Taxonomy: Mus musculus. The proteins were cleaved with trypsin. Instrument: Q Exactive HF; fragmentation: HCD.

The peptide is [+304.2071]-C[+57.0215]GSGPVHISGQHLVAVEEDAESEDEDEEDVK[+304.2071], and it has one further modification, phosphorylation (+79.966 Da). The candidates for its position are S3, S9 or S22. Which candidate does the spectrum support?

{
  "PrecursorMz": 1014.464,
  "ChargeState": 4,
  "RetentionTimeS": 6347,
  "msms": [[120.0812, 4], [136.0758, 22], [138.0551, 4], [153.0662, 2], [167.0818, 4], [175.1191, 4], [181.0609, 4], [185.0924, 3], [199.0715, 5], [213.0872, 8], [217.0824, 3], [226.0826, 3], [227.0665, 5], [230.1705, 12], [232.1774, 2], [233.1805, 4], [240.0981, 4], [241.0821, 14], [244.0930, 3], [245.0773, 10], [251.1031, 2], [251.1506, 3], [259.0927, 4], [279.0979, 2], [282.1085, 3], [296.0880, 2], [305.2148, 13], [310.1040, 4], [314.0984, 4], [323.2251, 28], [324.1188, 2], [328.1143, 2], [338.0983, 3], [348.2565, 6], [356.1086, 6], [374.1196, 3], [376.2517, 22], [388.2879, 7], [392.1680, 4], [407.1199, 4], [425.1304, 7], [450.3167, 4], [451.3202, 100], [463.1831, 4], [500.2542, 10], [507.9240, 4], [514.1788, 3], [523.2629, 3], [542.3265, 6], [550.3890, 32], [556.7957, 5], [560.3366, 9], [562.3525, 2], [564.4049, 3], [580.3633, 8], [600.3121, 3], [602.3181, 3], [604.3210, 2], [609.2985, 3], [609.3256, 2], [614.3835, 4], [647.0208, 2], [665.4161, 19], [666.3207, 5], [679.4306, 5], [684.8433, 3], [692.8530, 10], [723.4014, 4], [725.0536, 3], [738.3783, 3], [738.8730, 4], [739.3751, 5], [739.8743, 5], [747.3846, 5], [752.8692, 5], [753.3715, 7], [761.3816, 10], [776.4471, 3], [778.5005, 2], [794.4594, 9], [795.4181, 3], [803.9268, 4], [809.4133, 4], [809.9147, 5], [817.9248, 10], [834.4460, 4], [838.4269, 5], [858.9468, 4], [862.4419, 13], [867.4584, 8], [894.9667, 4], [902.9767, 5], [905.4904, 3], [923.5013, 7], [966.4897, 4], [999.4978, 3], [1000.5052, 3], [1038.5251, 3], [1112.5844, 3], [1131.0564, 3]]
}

The residue carrying it is S22: [+304.2071]-C[+57.0215]GSGPVHISGQHLVAVEEDAES[+79.9663]EDEDEEDVK[+304.2071]. Checked against b11²⁺ at 692.8530, b12²⁺ at 761.3816 and b13²⁺ at 817.9248: S22 fits, no fit for S9. Ion(s) b7²⁺ at 500.2542, b12²⁺ at 761.3816 and b6 at 862.4419: match for S22, no match for S3.

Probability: 0.99
Peak assignments: 451.3202: y1; 550.3890: y2; 665.4161: y3; 241.0821: int(EE-H2O); 305.2148: cleaved tag; 862.4419: b6; 761.3816: b12²⁺; 500.2542: b7²⁺; 817.9248: b13²⁺; 245.0773: int(ED); 692.8530: b11²⁺; 794.4594: y4; 867.4584: b14²⁺; 753.3715: b12-NH3²⁺ 13C; 923.5013: y5; 356.1086: int(EED-H2O); 666.3207: b4; 227.0665: int(ED-H2O); 902.9767: b15²⁺; 809.9147: b13-NH3²⁺ 13C; 752.8692: b12-NH3²⁺; 556.7957: b8²⁺; 507.9240: b12³⁺; 858.9468: b14-NH3²⁺; 259.0927: int(EE); 834.4460: a6; 809.4133: b13-NH3²⁺; 374.1196: int(EED); 1000.5052: b7 13C; 217.0824: int(ED-CO); 251.1506: int(HI); 905.4904: y5-H2O; 776.4471: y4-H2O; 999.4978: b7; 609.2985: b3; 600.3121: b9²⁺; 602.3181: b15³⁺; 1112.5844: b8; 1038.5251: y6